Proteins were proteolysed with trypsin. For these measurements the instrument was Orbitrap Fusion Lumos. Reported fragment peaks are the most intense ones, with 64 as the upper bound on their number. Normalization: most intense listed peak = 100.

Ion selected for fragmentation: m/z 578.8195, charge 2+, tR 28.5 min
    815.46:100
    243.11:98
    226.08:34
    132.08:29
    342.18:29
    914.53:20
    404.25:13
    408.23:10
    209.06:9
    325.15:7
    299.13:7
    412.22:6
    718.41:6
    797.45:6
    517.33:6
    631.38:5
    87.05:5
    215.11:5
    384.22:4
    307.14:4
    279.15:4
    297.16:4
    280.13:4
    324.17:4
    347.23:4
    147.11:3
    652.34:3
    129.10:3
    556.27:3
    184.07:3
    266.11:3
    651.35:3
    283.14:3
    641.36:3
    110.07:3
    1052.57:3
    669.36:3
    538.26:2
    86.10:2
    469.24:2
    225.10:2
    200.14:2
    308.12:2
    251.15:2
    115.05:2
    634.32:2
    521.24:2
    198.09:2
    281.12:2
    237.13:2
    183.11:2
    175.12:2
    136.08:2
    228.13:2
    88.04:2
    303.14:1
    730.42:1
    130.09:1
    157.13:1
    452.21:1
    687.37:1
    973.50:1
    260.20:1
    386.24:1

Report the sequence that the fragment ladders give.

The precursor ion at m/z 578.8195 carries charge 2+, so its neutral mass is 1155.624 Da.

Start at 19.018 (water plus a proton) and follow the y series from the C-terminus:
y1 147.11: +128.09 = K
y2 260.20: +113.09 = L/I
y3 347.23: +87.03 = S
y4 404.25: +57.02 = G
y5 517.33: +113.08 = L/I
y6 631.38: +114.05 = N
y7 718.41: +87.03 = S
y8 815.46: +97.05 = P
y9 914.53: +99.07 = V
Whole peptide (MH+) minus the last y ion: 242.10 = a gap (could be N + Q, in either order)

Start at 1.007 (a proton) and follow the b series from the N-terminus:
b2 243.11: +242.10 = a gap (could be N + Q, in either order)
b3 342.18: +99.07 = V

Result: <242.10>VPSNLGSLK, incomplete where a mass is shown. Leu and Ile weigh the same, so both are written L.

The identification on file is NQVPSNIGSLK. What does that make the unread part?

NQ weighs 242.102, for the gap of 242.10.
The whole peptide comes to 1155.625 Da, against 1155.624 measured.

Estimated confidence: 99%
Matched peaks: immonium L/I (86.10), a1 (87.05), y1-H2O (129.10), y1-NH3 (130.09), y1 (147.11), int QV-CO (200.14), a2 (215.11), b2-H2O (225.10), b2-NH3 (226.08), int QV (228.13), b2 (243.11), y2 (260.20), int PSN-H2O (281.12), int PSN (299.13), b3-H2O (324.17), b3-NH3 (325.15), b3 (342.18), y3 (347.23), y4-H2O (386.24), y4 (404.25), y8(2+) (408.23), int QVPS (412.22), int PSNIG (469.24), y5 (517.33), int PSNIGS (556.27), y6 (631.38), y7 (718.41), y8-H2O (797.45), y8 (815.46), y9 (914.53)